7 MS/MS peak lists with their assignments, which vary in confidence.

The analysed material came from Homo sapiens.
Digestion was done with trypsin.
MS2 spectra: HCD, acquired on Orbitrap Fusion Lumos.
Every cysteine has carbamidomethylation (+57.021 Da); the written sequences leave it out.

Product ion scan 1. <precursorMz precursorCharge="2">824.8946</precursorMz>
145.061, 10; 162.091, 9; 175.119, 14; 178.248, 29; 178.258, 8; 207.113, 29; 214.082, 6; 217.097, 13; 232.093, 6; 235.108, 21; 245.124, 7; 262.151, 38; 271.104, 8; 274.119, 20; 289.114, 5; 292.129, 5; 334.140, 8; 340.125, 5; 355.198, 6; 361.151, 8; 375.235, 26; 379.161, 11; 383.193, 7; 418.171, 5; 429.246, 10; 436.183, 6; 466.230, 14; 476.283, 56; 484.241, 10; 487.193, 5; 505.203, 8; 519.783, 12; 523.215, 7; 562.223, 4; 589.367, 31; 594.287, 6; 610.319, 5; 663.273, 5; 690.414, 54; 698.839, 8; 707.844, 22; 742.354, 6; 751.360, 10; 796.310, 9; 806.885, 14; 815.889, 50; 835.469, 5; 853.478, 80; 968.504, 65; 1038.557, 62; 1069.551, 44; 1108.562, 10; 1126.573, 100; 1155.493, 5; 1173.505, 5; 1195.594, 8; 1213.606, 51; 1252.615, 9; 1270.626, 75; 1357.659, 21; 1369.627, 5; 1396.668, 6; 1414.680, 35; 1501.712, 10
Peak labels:
968.504	y8
1270.626	y12
1357.659	y13
1414.680	y14
707.844	y14++
1501.712	y15
751.360	y15++
235.108	b2
292.129	b3
379.161	b4
1252.615	y12-H2O
1396.668	y14-H2O
698.839	y14-H2O++
742.354	y15-H2O++
217.097	b2-H2O
274.119	b3-H2O
361.151	b4-H2O
663.273	b8-H2O
207.113	a2
815.889	p-H2O++
214.082	SGS-H2O internal
232.093	SGS internal
Suggested sequence: FSGSSSGAERYLTISS [weak]; FSGSSGSAERYLTISS [weak]

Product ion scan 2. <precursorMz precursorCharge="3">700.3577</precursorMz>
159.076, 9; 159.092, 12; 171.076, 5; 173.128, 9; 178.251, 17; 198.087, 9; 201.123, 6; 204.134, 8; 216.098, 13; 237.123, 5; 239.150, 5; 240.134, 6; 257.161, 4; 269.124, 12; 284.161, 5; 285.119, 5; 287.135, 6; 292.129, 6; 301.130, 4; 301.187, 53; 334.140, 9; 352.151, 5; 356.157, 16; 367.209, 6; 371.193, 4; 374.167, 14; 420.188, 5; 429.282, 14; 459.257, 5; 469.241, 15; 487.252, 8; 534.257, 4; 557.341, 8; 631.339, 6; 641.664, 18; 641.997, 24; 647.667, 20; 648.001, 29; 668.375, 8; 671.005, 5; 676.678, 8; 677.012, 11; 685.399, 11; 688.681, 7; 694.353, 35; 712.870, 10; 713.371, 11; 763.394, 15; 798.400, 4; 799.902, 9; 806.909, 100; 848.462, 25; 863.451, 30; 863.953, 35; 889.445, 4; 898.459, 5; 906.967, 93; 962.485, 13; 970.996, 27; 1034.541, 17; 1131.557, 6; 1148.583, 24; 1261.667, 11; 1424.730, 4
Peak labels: no assignments
Suggested sequence: unassigned

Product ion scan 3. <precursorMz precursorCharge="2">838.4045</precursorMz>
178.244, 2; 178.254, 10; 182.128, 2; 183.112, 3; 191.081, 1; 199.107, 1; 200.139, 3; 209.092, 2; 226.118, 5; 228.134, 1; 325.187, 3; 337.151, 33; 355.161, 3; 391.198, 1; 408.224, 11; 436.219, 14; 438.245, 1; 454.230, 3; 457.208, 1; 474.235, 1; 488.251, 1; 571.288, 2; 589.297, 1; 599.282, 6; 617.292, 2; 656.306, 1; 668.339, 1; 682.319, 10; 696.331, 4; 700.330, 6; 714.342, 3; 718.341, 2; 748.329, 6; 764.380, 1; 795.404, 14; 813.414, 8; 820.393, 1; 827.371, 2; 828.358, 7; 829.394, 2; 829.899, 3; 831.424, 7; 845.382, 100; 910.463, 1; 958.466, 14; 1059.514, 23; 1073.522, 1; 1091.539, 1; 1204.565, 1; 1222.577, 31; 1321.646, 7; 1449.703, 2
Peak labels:
748.329	y6
845.382	y7
958.466	y8
1059.514	y9
1222.577	y10
1321.646	y11
1449.703	y12
355.161	b3
454.230	b4
617.292	b5
718.341	b6
831.424	b7
827.371	y7-H2O
828.358	y7-NH3
1204.565	y10-H2O
209.092	b2-H2O
337.151	b3-H2O
436.219	b4-H2O
599.282	b5-H2O
700.330	b6-H2O
813.414	b7-H2O
910.463	b8-H2O
199.107	a2
589.297	a5
829.394	p-H2O++
200.139	QV-CO internal
226.118	PQ internal
228.134	QV internal
325.187	PQV internal
391.198	QVY internal
438.245	PPSR internal
488.251	PQVY internal
696.331	PPSREE internal
829.899	p-H2O++ 13C
Suggested sequence: EPQVYTLPPSREEM [very strong]

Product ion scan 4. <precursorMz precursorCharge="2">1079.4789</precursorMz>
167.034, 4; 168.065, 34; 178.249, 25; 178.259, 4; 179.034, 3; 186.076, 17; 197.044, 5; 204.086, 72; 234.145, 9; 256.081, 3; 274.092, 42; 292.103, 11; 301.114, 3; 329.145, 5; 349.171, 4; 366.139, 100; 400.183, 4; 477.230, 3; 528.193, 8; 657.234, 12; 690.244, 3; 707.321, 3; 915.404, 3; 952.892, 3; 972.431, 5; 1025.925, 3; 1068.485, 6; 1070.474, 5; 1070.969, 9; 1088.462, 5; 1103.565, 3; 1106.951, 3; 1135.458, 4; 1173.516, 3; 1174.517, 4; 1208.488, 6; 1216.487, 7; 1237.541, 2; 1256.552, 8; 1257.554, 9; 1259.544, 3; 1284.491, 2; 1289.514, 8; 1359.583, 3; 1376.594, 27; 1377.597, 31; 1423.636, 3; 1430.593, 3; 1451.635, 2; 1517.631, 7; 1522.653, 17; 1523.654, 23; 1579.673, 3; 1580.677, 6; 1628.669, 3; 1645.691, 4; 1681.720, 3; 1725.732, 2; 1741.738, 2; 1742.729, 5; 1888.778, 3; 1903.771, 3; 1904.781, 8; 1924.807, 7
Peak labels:
234.145	y2
349.171	y3
477.230	y4
707.321	y6
1259.544	y11
1430.593	y13
1517.631	y14
1645.691	y15
915.404	y17++
972.431	y18++
329.145	b3
400.183	b4
1451.635	b14
1681.720	b16
1924.807	b18
1628.669	y15-NH3
1741.738	y16-NH3
1423.636	a14
1070.474	p-H2O++
1070.969	p-NH3++
1742.729	y16-NH3 13C
Suggested sequence: VDNALQSGNSQESVTEQDSK plus a sodium ion in place of a proton (+21.982 Da), site not determined [weak]

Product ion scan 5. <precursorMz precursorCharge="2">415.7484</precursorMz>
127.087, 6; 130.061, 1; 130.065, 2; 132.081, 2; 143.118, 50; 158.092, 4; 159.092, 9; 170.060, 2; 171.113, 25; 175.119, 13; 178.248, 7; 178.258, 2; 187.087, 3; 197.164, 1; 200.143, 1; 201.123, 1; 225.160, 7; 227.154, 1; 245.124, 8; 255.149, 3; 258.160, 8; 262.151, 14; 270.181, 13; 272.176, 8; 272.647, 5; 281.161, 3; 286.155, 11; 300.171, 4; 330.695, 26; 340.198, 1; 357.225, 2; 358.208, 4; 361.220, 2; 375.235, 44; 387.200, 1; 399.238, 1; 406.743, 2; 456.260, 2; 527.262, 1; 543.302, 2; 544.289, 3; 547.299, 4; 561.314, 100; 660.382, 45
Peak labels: no assignments
Suggested sequence: not identified

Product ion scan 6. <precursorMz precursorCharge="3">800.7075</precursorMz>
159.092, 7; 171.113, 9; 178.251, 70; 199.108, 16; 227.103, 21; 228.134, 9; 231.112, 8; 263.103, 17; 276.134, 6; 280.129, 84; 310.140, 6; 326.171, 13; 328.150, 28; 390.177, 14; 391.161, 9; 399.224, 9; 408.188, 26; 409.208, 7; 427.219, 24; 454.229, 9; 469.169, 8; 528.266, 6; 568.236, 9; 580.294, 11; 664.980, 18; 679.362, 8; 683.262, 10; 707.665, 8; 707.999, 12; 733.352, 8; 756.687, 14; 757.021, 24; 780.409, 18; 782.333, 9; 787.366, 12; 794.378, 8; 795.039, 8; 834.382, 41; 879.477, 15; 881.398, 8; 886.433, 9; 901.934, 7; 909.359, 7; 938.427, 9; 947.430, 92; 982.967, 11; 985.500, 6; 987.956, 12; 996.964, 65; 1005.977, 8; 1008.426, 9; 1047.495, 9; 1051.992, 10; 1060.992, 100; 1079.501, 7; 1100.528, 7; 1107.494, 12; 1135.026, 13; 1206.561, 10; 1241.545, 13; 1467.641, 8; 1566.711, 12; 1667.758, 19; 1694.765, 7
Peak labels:
280.129	y2
408.188	y3
733.352	y6
199.108	b2
328.150	b3
427.219	b4
528.266	b5
787.366	b7
886.433	b8
985.500	b9
1100.528	b10
1667.758	b15
834.382	b15++
947.430	b17++
996.964	b18++
1060.992	b19++
263.103	y2-NH3
390.177	y3-H2O
391.161	y3-NH3
310.140	b3-H2O
409.208	b4-H2O
938.427	b17-H2O++
987.956	b18-H2O++
1051.992	b19-H2O++
171.113	a2
399.224	a4
227.103	PE internal
228.134	VQ internal
276.134	QF internal
326.171	PEV internal
454.229	PEVQ internal
469.169	SHED internal
Suggested sequence: TPEVTCVVVDVSHEDPEVQFN [very strong]

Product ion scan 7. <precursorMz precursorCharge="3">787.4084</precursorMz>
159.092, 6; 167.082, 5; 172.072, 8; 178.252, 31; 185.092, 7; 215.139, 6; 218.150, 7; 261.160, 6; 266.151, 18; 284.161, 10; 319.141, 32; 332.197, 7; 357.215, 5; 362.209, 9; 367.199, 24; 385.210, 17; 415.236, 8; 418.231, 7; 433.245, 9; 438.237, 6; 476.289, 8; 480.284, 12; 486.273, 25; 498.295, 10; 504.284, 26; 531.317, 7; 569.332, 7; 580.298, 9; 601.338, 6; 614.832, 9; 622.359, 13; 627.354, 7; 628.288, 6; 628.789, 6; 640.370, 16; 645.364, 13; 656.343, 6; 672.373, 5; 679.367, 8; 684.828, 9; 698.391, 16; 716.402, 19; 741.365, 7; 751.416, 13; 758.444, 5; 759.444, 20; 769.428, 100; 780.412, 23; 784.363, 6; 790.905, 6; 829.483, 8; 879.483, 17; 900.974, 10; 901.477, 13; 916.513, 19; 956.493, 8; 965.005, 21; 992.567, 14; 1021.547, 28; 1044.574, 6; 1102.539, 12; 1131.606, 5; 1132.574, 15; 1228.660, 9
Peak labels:
218.150	y2
418.231	y4
531.317	y5
758.444	y7
829.483	y8
916.513	y9
1044.574	y10
1131.606	y11
1228.660	y12
614.832	y12++
900.974	y17++
965.005	y18++
1021.547	y19++
172.072	b2
319.141	b3
1132.574	b10
956.493	y18-NH3++
357.215	LKD internal
385.210	LAEA internal
901.477	y17++ 13C
Suggested sequence: NGFIQSLKDD(+14.02)PSQSANLLAEAK [weak]; NGFIQSLKD(+14.02)DPSQSANLLAEAK [very weak]; NGFIQSLK(+14.02)DDPSQSANLLAEAK [very weak]